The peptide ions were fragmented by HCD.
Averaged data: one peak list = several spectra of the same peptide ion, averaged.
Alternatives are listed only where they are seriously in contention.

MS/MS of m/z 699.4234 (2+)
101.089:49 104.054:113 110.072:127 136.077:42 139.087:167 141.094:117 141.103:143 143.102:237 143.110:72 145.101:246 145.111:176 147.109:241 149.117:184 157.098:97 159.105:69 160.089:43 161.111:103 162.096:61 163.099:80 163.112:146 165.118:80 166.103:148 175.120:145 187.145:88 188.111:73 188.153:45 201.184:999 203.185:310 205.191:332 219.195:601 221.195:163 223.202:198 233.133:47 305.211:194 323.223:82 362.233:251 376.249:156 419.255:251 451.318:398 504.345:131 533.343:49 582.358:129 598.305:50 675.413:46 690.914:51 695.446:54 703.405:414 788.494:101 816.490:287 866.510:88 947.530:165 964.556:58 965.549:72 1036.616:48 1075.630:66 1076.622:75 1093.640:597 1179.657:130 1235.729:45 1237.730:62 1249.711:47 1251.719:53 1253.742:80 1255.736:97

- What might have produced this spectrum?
  [iTRAQ8plex]-GGLGNLMK[iTRAQ8plex]
Match probability: 99%
Alternative assignments: -

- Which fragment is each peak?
  m/z 451.32: y1
m/z 582.36: y2
m/z 695.45: y3
m/z 866.51: y5
m/z 1036.62: y7
m/z 362.23: b1
m/z 419.26: b2
m/z 703.41: b5
m/z 816.49: b6
m/z 947.53: b7
m/z 504.35: a3
m/z 675.41: a5
m/z 788.49: a6
m/z 690.91: precursor-NH3(2+)
m/z 104.05: imm. M
m/z 305.21: intact tag

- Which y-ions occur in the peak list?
  y1, y2, y3, y5 and y7.

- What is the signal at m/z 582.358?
  Ion: y2. m/z: 582.358. Corresponds to the last 2 residues (MK), charge 1+.